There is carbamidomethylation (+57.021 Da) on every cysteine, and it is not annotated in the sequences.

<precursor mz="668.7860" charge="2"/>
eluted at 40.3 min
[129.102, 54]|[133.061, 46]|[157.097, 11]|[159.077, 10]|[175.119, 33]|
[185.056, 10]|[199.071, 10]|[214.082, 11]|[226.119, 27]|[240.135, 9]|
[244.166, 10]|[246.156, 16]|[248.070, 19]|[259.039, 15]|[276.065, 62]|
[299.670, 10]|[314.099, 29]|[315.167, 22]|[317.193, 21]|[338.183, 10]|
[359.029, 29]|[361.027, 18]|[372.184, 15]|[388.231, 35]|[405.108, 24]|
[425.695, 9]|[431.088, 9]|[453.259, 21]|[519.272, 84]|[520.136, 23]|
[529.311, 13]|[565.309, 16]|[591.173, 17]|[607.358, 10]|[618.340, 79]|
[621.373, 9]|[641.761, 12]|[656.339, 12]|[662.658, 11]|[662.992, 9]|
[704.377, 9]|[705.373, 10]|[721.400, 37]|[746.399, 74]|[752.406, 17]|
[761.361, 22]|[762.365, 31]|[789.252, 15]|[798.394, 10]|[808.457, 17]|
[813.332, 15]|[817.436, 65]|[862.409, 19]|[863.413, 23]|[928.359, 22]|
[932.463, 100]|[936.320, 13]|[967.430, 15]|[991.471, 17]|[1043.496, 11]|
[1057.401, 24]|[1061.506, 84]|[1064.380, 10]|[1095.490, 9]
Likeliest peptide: DCEDAQVMAAAR
Assignment confidence: 0.99
Modifications: only the fixed ones
Molecular formula: C51H85N17O21S2
Calculated mass: 1335.5547 Da
Precursor error: +2.0 ppm
Order not fixed by the main ion series: D1-C2
Labelled peaks:
y1: 175.119
y2: 246.156
a2: 248.070
b2: 276.065
y3: 317.193
y4: 388.231
b3: 405.108
y5: 519.272
b4: 520.136
b5: 591.173
y6: 618.340
y7: 746.399
y8: 817.436
y9: 932.463
y10-H2O: 1043.496
y10: 1061.506

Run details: Sample: Cricetulus griseus. Cells treated briefly with cycloheximide, pelleted, RIPA lysis with sonication, semi-automated SP3 tryptic digestion; nano-LC C18 (50 cm PepMap) 140 min gradient, Orbitrap Eclipse positive-mode DDA with HCD, Orbitrap MS2. Recorded for this sample: strain: CHO-K1GS (non-antibody producing); material: cell pellet; medium: CD FortiCHO with 4 mM L-glutamine; treatment: cycloheximide before harvest; dose: 100 µg/ml for 5 min; time: 96 h (exponential phase). Digestion of the proteins employed trypsin. Run on Orbitrap Eclipse, fragmented with HCD.